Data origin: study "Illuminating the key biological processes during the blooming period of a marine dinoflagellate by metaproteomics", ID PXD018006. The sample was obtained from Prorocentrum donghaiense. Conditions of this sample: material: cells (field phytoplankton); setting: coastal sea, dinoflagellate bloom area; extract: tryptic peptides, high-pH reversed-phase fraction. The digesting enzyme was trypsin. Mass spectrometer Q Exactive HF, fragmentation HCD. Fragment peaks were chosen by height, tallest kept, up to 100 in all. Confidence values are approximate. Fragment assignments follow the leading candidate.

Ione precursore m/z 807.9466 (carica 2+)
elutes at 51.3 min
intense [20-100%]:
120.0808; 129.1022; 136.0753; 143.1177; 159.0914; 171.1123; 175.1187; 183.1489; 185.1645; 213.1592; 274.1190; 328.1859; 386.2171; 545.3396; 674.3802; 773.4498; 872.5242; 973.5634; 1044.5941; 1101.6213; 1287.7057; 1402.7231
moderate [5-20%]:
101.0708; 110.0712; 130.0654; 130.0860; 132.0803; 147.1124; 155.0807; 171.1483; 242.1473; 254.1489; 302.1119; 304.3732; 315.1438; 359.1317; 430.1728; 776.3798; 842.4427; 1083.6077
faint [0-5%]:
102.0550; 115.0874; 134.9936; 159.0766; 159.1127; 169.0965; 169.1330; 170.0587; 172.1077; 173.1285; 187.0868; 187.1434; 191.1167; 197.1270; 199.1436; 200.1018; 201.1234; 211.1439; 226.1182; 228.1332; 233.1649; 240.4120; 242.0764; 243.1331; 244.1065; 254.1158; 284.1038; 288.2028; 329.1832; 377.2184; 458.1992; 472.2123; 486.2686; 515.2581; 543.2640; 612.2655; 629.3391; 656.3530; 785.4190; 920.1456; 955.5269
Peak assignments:
  175.1187 y1 +R
  288.2028 y2 +L
  545.3396 y5 +GSL
  674.3802 y6 +E
  773.4498 y7 +V
  872.5242 y8 +V
  973.5634 y9 +T
  1044.5941 y10 +A
  1101.6213 y11 +G
  1287.7057 y12 +W
  1402.7231 y13 +D
  213.1592 b2 +LV
  328.1859 b3 +D
  842.4427 b8
  1083.6077 y11-H2O
  185.1645 a2
  171.1483 int(VV-CO)
  173.1285 int(TV-CO)
  199.1436 int(VV)
  201.1234 int(TV)
  244.1065 int(WG)
  274.1190 int(DW-CO)
  302.1119 int(DW)
  315.1438 int(WGA)
  329.1832 int(GATV)
  359.1317 int(DWG)
  430.1728 int(DWGA)
  458.1992 int(VDWG)
  102.0550 immonium E
  159.0914 immonium W
Potential peptides:
  LVDWGATVVEGSLLR (99%)
Modified residues: none; Elemental formula: C73H119N19O22; Precursor error: +0.6 ppm; Matched intensity: 64%; Specificity: one end was not made by the enzyme